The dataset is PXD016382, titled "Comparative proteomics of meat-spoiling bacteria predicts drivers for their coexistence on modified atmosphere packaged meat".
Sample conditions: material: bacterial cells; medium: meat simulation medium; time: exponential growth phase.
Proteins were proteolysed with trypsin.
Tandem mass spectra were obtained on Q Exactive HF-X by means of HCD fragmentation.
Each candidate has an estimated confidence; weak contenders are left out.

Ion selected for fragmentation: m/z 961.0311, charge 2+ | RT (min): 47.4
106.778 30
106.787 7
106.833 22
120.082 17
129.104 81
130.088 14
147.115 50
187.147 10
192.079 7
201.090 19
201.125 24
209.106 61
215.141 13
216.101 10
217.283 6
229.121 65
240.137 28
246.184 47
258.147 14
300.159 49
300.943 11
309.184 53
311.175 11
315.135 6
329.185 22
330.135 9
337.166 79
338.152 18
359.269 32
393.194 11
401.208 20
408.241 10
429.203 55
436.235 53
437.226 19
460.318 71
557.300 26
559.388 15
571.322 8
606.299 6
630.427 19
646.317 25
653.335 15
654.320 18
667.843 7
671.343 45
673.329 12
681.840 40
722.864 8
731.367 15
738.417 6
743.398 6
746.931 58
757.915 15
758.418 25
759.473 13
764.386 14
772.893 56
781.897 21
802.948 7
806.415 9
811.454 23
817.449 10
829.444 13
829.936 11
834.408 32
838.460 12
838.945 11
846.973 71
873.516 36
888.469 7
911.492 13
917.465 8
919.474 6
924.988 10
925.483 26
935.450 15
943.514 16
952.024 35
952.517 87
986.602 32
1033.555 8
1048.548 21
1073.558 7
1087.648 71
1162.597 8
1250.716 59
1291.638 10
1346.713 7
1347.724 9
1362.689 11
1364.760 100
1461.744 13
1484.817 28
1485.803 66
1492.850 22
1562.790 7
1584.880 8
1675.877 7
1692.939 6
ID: VEAEKNYTLNEAVTLVK (0.99)
PTMs: none | Formula: C85H141N21O29 | From protein: Large ribosomal subunit protein uL1 (rplA, A0AB35G256) | Protein positions: 16-32 | Taxon: Leuconostoc gelidum | Order not shown by the fragments: none
Matched peaks:
129.104,y1-H2O
130.088,y1-NH3
147.115,y1
187.147,int. TL-CO
201.090,int. EA
201.125,a2
215.141,int. TL
229.121,b2
240.137,int. EK-H2O
246.184,y2
258.147,int. EK
300.159,b3
311.175,int. AEK-H2O
315.135,int. NEA
329.185,int. AEK
330.135,int. EAE
359.269,y3
401.208,a4
429.203,b4
460.318,y4
557.300,b5
559.388,y5
630.427,y6
646.317,b11^2
653.335,b6-H2O
654.320,b6-NH3
671.343,b6
673.329,b12-NH3^2
681.840,b12^2
722.864,b13-NH3^2
731.367,b13^2
738.417,y13-NH3^2
746.931,y13^2
759.473,y7
772.893,b14-H2O^2
781.897,b14^2
806.415,a7
811.454,y14^2
834.408,b7
838.460,y15-NH3^2
846.973,y15^2
873.516,y8
911.492,y16^2
935.450,b8
952.024,precursor-H2O^2
952.517,precursor-NH3^2
986.602,y9
1048.548,b9
1087.648,y10
1162.597,b10
1250.716,y11
1291.638,b11
1347.724,y12-NH3
1364.760,y12
1461.744,b13
1492.850,y13
1562.790,b14
1675.877,b15
1692.939,y15